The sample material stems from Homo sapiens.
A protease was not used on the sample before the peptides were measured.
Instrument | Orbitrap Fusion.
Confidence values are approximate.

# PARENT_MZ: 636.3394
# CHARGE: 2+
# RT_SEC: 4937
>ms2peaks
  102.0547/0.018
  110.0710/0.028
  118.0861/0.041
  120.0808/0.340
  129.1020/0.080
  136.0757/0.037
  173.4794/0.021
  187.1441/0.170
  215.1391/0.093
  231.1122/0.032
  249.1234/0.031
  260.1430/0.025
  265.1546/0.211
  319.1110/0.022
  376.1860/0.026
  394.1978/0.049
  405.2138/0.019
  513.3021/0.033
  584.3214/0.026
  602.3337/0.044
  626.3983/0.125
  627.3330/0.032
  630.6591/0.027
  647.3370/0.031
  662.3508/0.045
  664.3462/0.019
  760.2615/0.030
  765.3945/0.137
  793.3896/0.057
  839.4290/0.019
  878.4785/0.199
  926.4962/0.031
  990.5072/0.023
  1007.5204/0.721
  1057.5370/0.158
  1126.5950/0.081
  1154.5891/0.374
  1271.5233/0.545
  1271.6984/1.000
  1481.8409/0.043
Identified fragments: 102.0547 -> imm E, 118.0861 -> y1, 120.0808 -> imm F, 136.0757 -> imm Y, 187.1441 -> a2, 215.1391 -> b2, 260.1430 -> int MK, 265.1546 -> y2, 376.1860 -> y3-H2O, 394.1978 -> y3, 405.2138 -> int QYI, 584.3214 -> b5-H2O, 602.3337 -> b5, 627.3330 -> precursor-H2O²⁺, 765.3945 -> b6, 878.4785 -> b7, 926.4962 -> y7, 1007.5204 -> b8, 1057.5370 -> y8, 1126.5950 -> a9, 1154.5891 -> b9
Suggested sequence: TLMKQYIEFV [almost certain]
Formula: C60H94N12O16S
Monoisotopic mass: 1270.6631 Da
Mass error: +0.9 ppm
Explained intensity: 56%
Protein: Ribonucleoside-diphosphate reductase subunit M2 (RRM2, P31350)
Location: 318-327
Residues whose order the peaks leave open: T1-L2, K4-Q5